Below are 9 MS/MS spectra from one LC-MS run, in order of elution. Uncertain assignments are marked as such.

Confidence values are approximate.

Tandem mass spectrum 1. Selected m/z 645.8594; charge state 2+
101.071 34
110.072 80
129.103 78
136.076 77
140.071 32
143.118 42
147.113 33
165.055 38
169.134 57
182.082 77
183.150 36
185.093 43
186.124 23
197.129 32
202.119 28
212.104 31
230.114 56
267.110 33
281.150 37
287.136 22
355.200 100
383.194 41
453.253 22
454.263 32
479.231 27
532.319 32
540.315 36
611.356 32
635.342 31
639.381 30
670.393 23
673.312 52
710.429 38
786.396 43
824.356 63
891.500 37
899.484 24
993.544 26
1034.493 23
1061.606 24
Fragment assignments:
  182.082 y1
  281.150 y2
  635.342 y6
  891.500 y9
  1061.606 y11
  230.114 b2
  287.136 b3
  212.104 b2-H2O
  383.194 b4-NH3
  993.544 b11-NH3
  101.071 a1
  202.119 a2
  355.200 PVSA internal
  136.076 Y immonium
Peptide matches:
#1 QTGIAGKPVSAVY - 0.99
Precursor error: +4.9 ppm
Share of listed intensity explained: 38%
Observed mass: 1289.704 Da

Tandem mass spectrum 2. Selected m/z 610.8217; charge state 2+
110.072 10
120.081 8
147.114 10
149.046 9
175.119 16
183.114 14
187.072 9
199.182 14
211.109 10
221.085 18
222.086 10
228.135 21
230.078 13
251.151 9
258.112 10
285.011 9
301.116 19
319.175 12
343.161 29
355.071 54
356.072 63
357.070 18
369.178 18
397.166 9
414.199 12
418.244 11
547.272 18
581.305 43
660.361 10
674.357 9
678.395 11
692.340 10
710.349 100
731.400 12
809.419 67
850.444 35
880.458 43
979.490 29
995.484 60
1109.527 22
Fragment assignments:
  175.119 y1
  678.395 y5
  850.444 y7
  979.490 y8
Peptide matches:
#1 GAIEGDQIVYR - 0.80
Observed mass: 1219.629 Da

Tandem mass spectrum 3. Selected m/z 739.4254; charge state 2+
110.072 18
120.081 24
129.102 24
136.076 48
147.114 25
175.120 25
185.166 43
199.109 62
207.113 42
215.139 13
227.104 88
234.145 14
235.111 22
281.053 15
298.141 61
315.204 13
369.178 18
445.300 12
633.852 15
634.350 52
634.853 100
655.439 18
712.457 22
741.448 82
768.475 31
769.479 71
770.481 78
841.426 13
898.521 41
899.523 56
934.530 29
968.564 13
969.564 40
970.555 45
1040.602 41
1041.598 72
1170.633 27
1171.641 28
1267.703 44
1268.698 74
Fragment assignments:
  175.120 y1
  768.475 y8
  968.564 y10
  185.166 a2
Peptide matches:
#1 IVPEAAEGGPIGLVR - 0.60
Observed mass: 1476.836 Da

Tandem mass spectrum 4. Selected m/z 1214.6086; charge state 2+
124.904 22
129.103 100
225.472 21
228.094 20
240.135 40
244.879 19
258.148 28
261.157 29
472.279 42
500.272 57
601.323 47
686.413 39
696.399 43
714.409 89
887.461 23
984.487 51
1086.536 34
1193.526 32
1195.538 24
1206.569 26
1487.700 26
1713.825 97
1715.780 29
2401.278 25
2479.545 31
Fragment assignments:
  261.157 y2
  984.487 y8
  1487.700 y13
  1713.825 y15
  500.272 b4
  601.323 b5
  714.409 b6
  129.103 y1-H2O
  696.399 b6-H2O
  472.279 a4
  686.413 a6
  240.135 EK-H2O internal
  258.148 EK internal
Peptide matches:
#1 IEKETLPESTSLDSFNDFLNK picked at isotope +1 - 0.90
Share of listed intensity explained: 69%
Observed mass: 2427.203 Da (M+1 peak)

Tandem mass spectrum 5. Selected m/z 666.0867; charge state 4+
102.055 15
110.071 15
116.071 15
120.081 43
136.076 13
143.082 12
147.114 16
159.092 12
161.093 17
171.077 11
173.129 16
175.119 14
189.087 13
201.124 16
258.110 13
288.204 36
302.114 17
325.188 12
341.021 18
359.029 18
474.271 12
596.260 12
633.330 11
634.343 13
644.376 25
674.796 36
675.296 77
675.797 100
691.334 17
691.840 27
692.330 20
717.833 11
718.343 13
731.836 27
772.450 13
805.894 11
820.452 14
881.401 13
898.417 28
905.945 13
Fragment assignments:
  175.119 y1
  288.204 y2
  474.271 y4
  644.376 y6
  674.796 b12++
  692.330 b19+++
  102.055 E immonium
  110.071 H immonium
Peptide matches:
#1 ASHVDQTEHDLDILVTDQGLADLR - 0.90
Precursor error: +5.1 ppm
Share of listed intensity explained: 21%
Observed mass: 2660.318 Da

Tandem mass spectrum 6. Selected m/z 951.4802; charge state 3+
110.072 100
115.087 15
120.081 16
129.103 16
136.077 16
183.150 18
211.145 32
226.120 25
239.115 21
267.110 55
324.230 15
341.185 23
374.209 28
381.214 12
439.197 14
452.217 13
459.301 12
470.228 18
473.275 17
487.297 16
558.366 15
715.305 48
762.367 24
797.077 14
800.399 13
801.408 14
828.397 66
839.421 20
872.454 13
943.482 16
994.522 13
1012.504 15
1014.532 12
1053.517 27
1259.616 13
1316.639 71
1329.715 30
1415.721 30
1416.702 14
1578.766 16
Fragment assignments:
  459.301 y4
  1012.504 y18++
  129.103 y1-H2O
  1316.639 b12-NH3
  1415.721 b13-NH3
  136.077 Y immonium
Peptide matches:
#1 KIAESLDANLYDVDSSNEGRSQQLAK picked at isotope +1 - 0.50
Observed mass: 2851.419 Da (M+1 peak)

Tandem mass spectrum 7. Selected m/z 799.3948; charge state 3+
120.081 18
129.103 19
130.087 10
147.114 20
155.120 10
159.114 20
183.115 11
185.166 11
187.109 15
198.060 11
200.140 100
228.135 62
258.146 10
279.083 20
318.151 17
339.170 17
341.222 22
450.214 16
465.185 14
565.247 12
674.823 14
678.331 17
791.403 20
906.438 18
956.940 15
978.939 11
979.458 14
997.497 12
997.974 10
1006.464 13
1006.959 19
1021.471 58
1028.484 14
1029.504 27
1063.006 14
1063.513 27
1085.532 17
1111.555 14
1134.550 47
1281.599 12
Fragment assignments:
  147.114 y1
  1029.504 y9
  978.939 y18++
  1028.484 y19++
  228.135 b2
  341.222 b3
  129.103 y1-H2O
  130.087 y1-NH3
  258.146 y2-H2O
  200.140 a2
  120.081 F immonium
Peptide matches:
#1 NIIVATGSEVTPFPGIEIDEEK with a potassium ion in place of a proton (+37.956 Da); the site is not settled - 0.40
Observed mass: 2395.163 Da

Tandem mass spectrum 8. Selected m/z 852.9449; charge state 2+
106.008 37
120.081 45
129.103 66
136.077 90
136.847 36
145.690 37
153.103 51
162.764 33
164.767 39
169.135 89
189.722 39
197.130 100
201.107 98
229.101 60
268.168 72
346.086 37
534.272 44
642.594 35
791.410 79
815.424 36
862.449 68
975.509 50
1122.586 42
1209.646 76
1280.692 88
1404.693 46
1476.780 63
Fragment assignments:
  534.272 y5
  791.410 y8
  862.449 y9
  1122.586 y11
  1209.646 y12
  1280.692 y13
  1476.780 y15
  229.101 b2
  129.103 y1-H2O
  201.107 a2
  169.135 PV-CO internal
  197.130 PV internal
  268.168 PVA internal
  120.081 F immonium
Peptide matches:
#1 PMPVASFIAGTVAGQMK - 0.90
Precursor error: +0.8 ppm
Share of listed intensity explained: 64%
Observed mass: 1703.875 Da

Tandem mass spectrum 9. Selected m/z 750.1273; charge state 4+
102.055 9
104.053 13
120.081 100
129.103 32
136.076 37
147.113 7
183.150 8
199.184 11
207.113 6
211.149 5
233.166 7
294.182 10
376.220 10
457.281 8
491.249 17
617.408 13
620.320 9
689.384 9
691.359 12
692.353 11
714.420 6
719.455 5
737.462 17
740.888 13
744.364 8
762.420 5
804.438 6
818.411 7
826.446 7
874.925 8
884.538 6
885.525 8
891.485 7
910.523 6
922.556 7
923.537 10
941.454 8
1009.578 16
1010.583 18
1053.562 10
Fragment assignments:
  147.113 y1
  376.220 y4
  491.249 y5
  689.384 y7
  826.446 y8
  744.364 y14++
  874.925 y16++
  737.462 b7
  884.538 b8
  129.103 y1-H2O
  719.455 b7-H2O
  102.055 E immonium
  104.053 M immonium
  120.081 F immonium
Peptide matches:
#1 GLKPIVEFMSFNFSM(+15.99)QAIDHVVN(+0.98)SAAK - 0.85
Precursor error: +0.8 ppm
Share of listed intensity explained: 48%
Observed mass: 2996.480 Da

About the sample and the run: This sample is of Saccharomyces cerevisiae origin. Recorded for this sample: material: mitochondria; genotype: wild type; method: Orbitrap Exploris 480, DDA positive mode. Enzyme used for proteolysis: trypsin. Frag. method: HCD.